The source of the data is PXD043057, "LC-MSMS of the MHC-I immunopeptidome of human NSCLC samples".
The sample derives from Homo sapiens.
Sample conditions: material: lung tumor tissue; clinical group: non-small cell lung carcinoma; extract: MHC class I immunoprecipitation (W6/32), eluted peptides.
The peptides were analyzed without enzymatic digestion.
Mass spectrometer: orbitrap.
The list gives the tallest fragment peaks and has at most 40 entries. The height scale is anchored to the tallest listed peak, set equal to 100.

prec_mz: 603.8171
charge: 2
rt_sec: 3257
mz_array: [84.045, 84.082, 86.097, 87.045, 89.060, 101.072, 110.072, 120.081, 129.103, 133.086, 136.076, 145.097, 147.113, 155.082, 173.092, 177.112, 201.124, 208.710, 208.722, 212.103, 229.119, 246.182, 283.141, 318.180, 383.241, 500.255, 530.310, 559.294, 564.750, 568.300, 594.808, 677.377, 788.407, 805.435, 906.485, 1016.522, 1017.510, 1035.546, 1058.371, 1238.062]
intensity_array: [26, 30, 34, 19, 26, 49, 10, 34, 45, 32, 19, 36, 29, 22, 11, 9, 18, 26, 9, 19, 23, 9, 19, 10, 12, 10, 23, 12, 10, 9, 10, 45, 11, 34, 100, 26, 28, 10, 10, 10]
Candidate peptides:
1) ATQTQFFHVK, probability 99%
PTMs: none | Theoretical neutral mass: 1205.6193 Da | Share of listed intensity explained: 65% | Bonds covered: 9 of 9
Ion assignments:
- 906.49: y7
- 101.07: imm Q
- 129.10: y1-H2O
- 677.38: y5
- 145.10: a2
- 805.44: y6
- 120.08: imm F
- 84.08: imm K-NH3
- 147.11: y1
- 1017.51: y8-NH3
- 84.05: imm Q-NH3
- 530.31: y4
- 155.08: b2-H2O
- 283.14: b3-H2O
- 383.24: y3
- 559.29: y9-H2O++
- 788.41: y6-NH3
- 173.09: b2
- 594.81: precursor-H2O++
- 110.07: imm H
- 568.30: y9++
- 246.18: y2